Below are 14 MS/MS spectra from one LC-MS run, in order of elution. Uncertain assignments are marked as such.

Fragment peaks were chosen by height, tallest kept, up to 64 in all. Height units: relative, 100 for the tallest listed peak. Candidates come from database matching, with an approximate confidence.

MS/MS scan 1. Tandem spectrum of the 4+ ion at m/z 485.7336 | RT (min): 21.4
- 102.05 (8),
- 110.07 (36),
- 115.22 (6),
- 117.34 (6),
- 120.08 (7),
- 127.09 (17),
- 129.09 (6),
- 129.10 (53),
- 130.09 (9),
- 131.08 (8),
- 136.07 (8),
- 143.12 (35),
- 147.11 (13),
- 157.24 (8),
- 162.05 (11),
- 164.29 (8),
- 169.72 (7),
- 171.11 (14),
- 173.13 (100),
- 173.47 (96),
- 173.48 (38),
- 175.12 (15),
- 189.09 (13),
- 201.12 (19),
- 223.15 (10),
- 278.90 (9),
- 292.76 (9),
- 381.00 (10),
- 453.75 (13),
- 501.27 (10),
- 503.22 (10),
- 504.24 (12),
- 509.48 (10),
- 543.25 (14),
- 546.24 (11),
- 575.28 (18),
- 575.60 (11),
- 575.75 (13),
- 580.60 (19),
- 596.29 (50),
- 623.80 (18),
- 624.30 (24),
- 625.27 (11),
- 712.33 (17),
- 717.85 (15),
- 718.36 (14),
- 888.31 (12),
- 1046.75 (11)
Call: TVLTTHHHWDHAGGNEK - 0.90
Monoisotopic mass: 1938.9085 Da
Precursor mass error: -1.7 ppm
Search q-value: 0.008
Residues the ladder does not order: T1-V2, L3-H7, H8-D10, G13-E16
Annotated peaks: 102.05 -> immonium E, 110.07 -> immonium H, 129.10 -> y1-H2O, 130.09 -> y1-NH3, 147.11 -> y1, 173.13 -> a2, 201.12 -> b2, 504.24 -> y5, 575.28 -> y6, 575.75 -> y10++, 580.60 -> y15+++, 712.33 -> y7

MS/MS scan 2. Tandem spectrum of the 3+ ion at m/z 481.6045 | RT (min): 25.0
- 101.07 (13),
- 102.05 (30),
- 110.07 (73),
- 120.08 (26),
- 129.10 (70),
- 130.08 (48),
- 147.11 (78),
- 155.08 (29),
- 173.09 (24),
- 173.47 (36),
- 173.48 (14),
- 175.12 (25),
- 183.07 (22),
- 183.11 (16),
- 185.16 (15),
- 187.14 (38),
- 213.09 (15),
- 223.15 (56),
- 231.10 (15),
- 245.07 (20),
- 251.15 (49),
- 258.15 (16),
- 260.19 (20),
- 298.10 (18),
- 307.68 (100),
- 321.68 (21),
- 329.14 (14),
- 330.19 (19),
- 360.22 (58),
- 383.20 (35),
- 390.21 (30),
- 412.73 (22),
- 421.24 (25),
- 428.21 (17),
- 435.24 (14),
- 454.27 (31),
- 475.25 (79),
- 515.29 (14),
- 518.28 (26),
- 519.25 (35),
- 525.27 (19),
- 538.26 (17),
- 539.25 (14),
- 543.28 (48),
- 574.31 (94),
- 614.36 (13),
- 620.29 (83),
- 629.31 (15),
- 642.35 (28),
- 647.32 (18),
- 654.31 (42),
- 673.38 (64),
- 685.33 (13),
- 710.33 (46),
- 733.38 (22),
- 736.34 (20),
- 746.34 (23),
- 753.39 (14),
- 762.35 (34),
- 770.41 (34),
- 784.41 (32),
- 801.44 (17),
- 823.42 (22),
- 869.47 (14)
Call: KSPSAGGGKVVVGGDK - 0.85; alternatively something unlisted - 0.15
Monoisotopic mass: 1441.7889 Da
Precursor mass error: +1.9 ppm
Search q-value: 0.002
Protein: Chromodomain-helicase-DNA-binding 8 isoform X1 (ROHU_036200, A0A498NGP3)
Residues the ladder does not order: K1-K9, V12-D15
Annotated peaks: 129.10 -> y1-H2O, 130.08 -> y1-NH3, 147.11 -> y1, 329.14 -> internal VGGD, 421.24 -> y9-NH3++, 435.24 -> b10++, 475.25 -> y5, 574.31 -> y6, 673.38 -> y7, 753.39 -> b9-NH3, 770.41 -> b9, 869.47 -> b10

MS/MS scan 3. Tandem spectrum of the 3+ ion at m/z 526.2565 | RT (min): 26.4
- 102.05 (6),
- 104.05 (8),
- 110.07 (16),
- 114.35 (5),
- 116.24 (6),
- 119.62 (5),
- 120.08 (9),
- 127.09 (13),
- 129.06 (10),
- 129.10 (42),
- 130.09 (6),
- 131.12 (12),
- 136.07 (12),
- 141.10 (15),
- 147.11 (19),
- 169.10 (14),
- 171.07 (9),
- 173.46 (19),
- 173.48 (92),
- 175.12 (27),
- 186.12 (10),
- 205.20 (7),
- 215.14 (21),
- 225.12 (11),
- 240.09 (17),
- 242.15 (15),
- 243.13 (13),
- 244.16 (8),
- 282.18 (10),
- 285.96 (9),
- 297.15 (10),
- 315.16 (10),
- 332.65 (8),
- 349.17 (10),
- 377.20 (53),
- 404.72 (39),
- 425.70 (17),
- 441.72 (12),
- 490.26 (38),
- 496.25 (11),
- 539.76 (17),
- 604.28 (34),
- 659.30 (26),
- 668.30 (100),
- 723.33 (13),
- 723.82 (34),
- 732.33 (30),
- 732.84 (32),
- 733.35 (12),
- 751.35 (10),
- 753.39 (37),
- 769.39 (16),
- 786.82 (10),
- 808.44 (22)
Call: IQQELDRESESSR - 0.95
Monoisotopic mass: 1575.7489 Da
Precursor mass error: -0.8 ppm
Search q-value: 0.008
Protein: Uncharacterized protein (ROHU_016248, A0A498NKK7)
Residues the ladder does not order: L5-D6, R7-S12
Annotated peaks: 102.05 -> immonium E, 175.12 -> y1, 225.12 -> b2-NH3, 242.15 -> b2, 425.70 -> y7++, 539.76 -> y9++, 604.28 -> y10++, 659.30 -> y11-H2O++, 668.30 -> y11++, 723.33 -> y12-H2O++, 723.82 -> y12-NH3++, 732.33 -> y12++, 732.84 -> y12++ M+1

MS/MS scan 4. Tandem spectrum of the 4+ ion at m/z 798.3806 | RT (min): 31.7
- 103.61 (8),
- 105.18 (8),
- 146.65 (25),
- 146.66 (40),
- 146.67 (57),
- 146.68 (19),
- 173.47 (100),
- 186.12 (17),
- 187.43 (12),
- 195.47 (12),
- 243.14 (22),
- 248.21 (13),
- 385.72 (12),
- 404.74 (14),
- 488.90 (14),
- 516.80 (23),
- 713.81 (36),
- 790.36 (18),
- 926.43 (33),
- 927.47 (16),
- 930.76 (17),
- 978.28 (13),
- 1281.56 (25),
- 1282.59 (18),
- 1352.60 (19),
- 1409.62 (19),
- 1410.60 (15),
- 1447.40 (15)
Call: not identified

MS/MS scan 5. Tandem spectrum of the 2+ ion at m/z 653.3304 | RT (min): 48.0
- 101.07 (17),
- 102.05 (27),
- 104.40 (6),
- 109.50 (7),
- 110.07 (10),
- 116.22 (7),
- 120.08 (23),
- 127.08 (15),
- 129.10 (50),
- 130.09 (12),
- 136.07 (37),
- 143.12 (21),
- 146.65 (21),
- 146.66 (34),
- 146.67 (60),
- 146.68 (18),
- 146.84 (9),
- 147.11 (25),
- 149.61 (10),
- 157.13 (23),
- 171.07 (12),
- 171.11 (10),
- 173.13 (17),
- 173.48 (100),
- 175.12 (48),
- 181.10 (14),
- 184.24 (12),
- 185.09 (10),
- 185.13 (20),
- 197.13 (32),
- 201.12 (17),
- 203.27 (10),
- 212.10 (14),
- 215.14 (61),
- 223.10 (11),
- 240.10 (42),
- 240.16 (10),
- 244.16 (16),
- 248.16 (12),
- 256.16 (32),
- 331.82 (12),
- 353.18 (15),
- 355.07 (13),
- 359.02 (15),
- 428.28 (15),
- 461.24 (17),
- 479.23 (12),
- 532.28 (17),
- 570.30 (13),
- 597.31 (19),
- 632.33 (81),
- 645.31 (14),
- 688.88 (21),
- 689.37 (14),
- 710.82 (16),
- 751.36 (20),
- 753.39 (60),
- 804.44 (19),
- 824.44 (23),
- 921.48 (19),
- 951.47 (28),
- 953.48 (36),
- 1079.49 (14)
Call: no reliable match

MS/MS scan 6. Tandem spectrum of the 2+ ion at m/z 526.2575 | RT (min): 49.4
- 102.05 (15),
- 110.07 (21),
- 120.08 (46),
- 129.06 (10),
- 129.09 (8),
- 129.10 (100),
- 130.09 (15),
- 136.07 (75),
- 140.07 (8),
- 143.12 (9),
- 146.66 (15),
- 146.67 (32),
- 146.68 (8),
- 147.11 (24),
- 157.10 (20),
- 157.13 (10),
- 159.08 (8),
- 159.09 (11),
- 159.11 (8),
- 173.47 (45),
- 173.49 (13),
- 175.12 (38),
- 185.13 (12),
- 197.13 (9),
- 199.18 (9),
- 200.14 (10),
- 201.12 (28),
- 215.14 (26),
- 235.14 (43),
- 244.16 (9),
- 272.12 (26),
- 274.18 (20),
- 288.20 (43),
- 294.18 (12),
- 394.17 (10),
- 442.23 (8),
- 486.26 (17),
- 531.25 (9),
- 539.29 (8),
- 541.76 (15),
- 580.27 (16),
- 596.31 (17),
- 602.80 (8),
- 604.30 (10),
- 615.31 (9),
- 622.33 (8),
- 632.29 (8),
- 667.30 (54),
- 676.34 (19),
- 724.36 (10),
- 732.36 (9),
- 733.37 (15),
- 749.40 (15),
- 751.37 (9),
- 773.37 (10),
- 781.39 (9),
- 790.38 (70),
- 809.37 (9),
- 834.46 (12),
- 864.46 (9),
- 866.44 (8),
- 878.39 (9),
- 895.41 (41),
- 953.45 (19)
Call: GVDLSGNDFK - 0.90
Monoisotopic mass: 1050.4982 Da
Precursor mass error: +2.1 ppm
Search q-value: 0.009
Residues the ladder does not order: G1-V2, G6-D8
Annotated peaks: 120.08 -> immonium F, 129.10 -> a2, 130.09 -> y1-NH3, 147.11 -> y1, 157.10 -> b2, 272.12 -> b3, 294.18 -> y2, 580.27 -> y5, 667.30 -> y6, 878.39 -> y8-NH3, 895.41 -> y8

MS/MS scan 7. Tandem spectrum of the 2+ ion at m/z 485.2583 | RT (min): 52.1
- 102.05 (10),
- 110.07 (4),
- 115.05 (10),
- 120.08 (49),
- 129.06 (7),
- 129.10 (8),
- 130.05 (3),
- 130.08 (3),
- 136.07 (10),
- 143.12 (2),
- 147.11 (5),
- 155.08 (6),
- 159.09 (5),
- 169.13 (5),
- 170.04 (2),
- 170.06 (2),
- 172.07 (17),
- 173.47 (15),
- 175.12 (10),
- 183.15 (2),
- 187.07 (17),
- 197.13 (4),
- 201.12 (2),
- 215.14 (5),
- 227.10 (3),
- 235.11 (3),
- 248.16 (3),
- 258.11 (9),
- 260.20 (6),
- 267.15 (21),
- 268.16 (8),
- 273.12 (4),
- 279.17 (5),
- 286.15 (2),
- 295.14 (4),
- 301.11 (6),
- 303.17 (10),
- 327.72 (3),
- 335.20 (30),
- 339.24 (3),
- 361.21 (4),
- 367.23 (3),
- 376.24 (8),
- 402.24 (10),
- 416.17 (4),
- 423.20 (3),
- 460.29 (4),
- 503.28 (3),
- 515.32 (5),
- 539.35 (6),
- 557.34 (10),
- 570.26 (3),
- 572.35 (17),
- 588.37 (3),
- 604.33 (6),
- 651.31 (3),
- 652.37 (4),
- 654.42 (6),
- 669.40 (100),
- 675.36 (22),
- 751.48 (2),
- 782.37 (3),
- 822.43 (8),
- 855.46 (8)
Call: FFATNELK - 0.90
Monoisotopic mass: 968.4967 Da
Precursor mass error: +5.5 ppm
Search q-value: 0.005
Residues the ladder does not order: N5-E6
Annotated peaks: 102.05 -> immonium E, 120.08 -> immonium F, 129.10 -> y1-H2O, 130.08 -> y1-NH3, 147.11 -> y1, 260.20 -> y2, 267.15 -> a2, 295.14 -> b2, 416.17 -> internal ATNE, 503.28 -> y4, 604.33 -> y5, 675.36 -> y6, 822.43 -> y7
Looks chimeric with: LGHDFPETPVSVR, 3+, precursor 485.25. Ions: 175.12 -> y1, 361.21 -> y3, 423.20 -> b4, 460.29 -> y4, 557.34 -> y5, 570.26 -> b5

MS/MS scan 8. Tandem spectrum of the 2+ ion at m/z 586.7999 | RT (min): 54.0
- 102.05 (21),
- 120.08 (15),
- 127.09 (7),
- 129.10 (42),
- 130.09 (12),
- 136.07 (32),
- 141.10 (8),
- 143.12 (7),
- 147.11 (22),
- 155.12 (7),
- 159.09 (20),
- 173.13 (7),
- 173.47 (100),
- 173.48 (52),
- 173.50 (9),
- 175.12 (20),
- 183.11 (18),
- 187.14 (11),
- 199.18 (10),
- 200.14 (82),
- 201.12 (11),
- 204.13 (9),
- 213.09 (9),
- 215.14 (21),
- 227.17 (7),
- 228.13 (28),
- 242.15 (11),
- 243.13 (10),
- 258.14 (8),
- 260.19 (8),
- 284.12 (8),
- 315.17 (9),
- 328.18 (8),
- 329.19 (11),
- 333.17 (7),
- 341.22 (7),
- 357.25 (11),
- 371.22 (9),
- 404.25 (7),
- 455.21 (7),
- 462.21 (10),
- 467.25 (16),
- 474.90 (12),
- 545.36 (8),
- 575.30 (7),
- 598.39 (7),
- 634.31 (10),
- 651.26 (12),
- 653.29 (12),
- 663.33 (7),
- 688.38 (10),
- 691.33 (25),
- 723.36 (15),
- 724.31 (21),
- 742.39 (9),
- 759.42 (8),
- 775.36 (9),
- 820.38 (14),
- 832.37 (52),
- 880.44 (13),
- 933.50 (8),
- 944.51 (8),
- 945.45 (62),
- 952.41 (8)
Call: unknown

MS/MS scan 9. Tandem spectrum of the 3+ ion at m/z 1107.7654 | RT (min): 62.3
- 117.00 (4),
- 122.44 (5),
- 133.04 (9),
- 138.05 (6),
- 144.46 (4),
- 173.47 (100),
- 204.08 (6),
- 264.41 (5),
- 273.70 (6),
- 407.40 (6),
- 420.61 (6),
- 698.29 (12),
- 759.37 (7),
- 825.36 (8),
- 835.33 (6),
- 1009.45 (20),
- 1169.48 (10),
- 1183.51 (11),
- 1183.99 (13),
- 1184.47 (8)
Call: GLC[Carbamidomethyl]C[Carbamidomethyl]C[Carbamidomethyl]SAM[Oxidation]PGQGWGDPC[Carbamidomethyl]EIC[Carbamidomethyl]PSPDEEAHK - 0.60; alternatively something unlisted - 0.40
Annotated peaks: 133.04 -> immonium C(cam), 825.36 -> y7, 1009.45 -> y9, 1169.48 -> y10, 1183.51 -> y21++

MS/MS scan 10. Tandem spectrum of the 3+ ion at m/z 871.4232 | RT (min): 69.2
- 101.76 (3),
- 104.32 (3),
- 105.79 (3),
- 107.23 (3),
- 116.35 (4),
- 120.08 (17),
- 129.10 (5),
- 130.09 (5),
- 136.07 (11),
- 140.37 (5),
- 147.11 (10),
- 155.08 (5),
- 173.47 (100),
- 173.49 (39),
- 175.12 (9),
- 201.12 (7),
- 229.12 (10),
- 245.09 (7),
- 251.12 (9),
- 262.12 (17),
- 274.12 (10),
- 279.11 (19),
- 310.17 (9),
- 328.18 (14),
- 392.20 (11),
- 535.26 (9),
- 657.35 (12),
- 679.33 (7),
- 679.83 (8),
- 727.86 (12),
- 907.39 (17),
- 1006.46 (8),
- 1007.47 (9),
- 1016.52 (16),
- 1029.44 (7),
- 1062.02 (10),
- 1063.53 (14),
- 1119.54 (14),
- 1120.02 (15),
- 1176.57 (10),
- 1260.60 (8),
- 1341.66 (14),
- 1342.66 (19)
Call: FNLDGSAERPAPPPDVEYPLDGQK - 0.90
Monoisotopic mass: 2611.2554 Da
Precursor mass error: -2.9 ppm
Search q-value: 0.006
Protein: Actin-related protein 10 (H4Q32_015265, A0ABQ8LNX8)
Residues the ladder does not order: F1-N2, G5-A11, P14-Y18, P19-Q23
Annotated peaks: 120.08 -> immonium F, 129.10 -> y1-H2O, 130.09 -> y1-NH3, 136.07 -> immonium Y, 147.11 -> y1, 245.09 -> b2-NH3, 262.12 -> b2, 657.35 -> y6, 679.33 -> y12++, 679.83 -> y12++ M+1, 727.86 -> y13++, 1062.02 -> y20++, 1119.54 -> y21++, 1260.60 -> y11

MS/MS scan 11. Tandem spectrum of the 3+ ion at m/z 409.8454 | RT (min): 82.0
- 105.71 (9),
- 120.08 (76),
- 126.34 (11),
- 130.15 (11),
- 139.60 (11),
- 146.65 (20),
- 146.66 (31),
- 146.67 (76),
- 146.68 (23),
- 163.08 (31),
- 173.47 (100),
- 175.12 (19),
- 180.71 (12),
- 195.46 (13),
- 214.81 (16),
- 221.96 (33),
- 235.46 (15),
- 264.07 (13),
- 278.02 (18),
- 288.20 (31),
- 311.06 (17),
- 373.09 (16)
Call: unidentified

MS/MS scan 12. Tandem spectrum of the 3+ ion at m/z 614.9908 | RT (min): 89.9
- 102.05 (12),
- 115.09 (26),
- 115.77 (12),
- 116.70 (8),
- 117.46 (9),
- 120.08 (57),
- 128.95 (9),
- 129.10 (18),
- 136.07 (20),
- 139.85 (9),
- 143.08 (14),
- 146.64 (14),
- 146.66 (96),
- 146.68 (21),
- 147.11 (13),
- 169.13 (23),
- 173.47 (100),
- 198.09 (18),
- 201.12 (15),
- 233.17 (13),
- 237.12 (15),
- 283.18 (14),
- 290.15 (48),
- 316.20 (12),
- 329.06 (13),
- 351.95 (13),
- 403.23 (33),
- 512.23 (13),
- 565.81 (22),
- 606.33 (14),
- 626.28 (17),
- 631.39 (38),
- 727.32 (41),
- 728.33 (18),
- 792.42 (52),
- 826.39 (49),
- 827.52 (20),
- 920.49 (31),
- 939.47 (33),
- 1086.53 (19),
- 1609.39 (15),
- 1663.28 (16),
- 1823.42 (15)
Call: unknown

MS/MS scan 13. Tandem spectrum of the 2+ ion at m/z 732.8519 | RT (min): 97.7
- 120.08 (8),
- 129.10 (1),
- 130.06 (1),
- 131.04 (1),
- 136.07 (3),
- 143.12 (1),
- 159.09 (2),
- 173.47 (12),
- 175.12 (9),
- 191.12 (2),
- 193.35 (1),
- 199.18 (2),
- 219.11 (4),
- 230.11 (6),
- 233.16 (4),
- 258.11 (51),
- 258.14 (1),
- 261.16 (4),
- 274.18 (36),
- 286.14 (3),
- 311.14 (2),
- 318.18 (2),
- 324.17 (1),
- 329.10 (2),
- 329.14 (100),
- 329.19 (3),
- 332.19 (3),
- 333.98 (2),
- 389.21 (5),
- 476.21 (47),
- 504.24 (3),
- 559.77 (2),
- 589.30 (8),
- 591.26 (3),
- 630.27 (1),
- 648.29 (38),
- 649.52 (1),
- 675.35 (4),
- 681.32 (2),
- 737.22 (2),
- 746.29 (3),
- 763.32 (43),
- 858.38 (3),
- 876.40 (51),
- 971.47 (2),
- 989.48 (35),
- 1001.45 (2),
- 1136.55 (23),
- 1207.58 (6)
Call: not identified

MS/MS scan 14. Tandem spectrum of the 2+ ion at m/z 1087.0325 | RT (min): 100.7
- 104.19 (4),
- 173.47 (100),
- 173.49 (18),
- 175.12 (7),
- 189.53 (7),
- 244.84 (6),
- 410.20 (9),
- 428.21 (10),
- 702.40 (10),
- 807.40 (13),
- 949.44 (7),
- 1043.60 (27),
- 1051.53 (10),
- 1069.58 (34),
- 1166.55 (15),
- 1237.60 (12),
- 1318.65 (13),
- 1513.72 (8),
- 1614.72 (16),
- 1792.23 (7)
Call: SGTLSITEFADMLSGNIGGFR - 0.90
Monoisotopic mass: 2172.0521 Da
Precursor mass error: -0.8 ppm
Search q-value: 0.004
Residues the ladder does not order: S1-I6, E8-F9, M12-L13, S14-F20
Annotated peaks: 175.12 -> y1, 428.21 -> b5-H2O, 807.40 -> y8, 1051.53 -> y10, 1166.55 -> y11, 1237.60 -> y12, 1513.72 -> y14, 1614.72 -> y15

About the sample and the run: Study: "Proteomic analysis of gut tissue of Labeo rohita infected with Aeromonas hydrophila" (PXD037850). The origin of the sample is Labeo rohita. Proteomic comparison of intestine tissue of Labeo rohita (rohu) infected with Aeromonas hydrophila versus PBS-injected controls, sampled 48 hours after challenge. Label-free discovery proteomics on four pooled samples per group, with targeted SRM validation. SDS lysis, FASP trypsin digestion, C18 tip cleanup; 1 ug peptides on Easy-nLC 1200 with Orbitrap Fusion, 120 min gradient, DDA, label-free quantification. Sample conditions: material: intestine tissue; treatment: vehicle (PBS injection); time: 48 hours post infection. The sample was digested using trypsin. How were the spectra acquired? On Orbitrap Fusion, using HCD.